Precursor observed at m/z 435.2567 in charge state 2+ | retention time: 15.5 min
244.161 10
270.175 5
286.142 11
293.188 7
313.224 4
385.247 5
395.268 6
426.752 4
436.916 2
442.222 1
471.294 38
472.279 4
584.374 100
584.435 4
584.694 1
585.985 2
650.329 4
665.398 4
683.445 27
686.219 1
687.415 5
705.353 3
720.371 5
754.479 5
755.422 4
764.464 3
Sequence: DAVIGAVPK, near certain, 99%
Monoisotopic mass: 868.5018 Da; Precursor error: -3.4 ppm; Explained intensity: 74%; Measured neutral mass: 868.499 Da; Stretches of unproven order: G5-V7, P8-K9
Annotated peaks:
244.161 10 y2
270.175 5 none
286.142 11 b3
293.188 7 none
313.224 4 none
385.247 5 none
395.268 6 none
426.752 4 prec-NH3 2+
436.916 2 none
442.222 1 none
471.294 38 y5
472.279 4 none
584.374 100 y6
584.435 4 none
584.694 1 none
585.985 2 none
650.329 4 none
665.398 4 none
683.445 27 y7
686.219 1 none
687.415 5 none
705.353 3 none
720.371 5 none
754.479 5 y8
755.422 4 none
764.464 3 none

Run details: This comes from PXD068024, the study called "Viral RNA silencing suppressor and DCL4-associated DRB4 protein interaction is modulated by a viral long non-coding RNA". Source species: Nicotiana benthamiana. Recorded for this sample: material: leaf; treatment: TurboID-EYFP-p14 (bait); extract: streptavidin enrichment of biotinylated proteins; dose: 200 µM biotin; time: 40 h post-infiltration plus 6 h biotin; method: timsTOF Pro 2, DDA. Protease: trypsin.